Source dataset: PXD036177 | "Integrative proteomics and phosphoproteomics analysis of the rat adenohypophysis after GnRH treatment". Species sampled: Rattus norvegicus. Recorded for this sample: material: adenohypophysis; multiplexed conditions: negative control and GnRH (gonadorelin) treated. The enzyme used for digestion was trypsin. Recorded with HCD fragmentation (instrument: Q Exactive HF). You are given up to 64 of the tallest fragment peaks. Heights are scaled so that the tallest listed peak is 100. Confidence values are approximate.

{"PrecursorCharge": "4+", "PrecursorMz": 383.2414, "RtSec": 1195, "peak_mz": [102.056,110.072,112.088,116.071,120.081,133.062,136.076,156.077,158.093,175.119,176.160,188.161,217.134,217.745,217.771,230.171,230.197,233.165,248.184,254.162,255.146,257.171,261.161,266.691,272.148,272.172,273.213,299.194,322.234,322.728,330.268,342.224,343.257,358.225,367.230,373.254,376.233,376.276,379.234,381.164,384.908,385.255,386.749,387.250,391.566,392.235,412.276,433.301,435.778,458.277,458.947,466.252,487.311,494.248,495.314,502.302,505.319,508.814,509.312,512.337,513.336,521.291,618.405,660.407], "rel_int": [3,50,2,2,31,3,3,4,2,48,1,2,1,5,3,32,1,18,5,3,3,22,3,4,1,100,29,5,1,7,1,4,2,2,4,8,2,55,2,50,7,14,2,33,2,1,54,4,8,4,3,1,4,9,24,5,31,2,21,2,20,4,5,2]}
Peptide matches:
1. (tmt)-GK(tmt)EPFHK(tmt), 98%
Mods: a TMT 6/10/11-plex tag on the N-terminus, a TMT 6/10/11-plex tag on K2 and a TMT 6/10/11-plex tag on K7
Formula: C63[13C]12H119N14[15N]3O16
Calculated monoisotopic mass: 1528.9334 Da
Explained intensity: 36%
Bonds covered: 5 of 6
Measured neutral mass: 1528.936 Da
Stretches of unproven order: G1-K2
Marked peaks: y1 (376.276), H immonium (110.072), b3++ (387.250), intact tag (230.171), F immonium (120.081), y2++ (257.171), b5++ (509.312), y2 (513.336), b4++ (435.778), b2++ (322.728), E immonium (102.056), y4++ (379.234), y3 (660.407)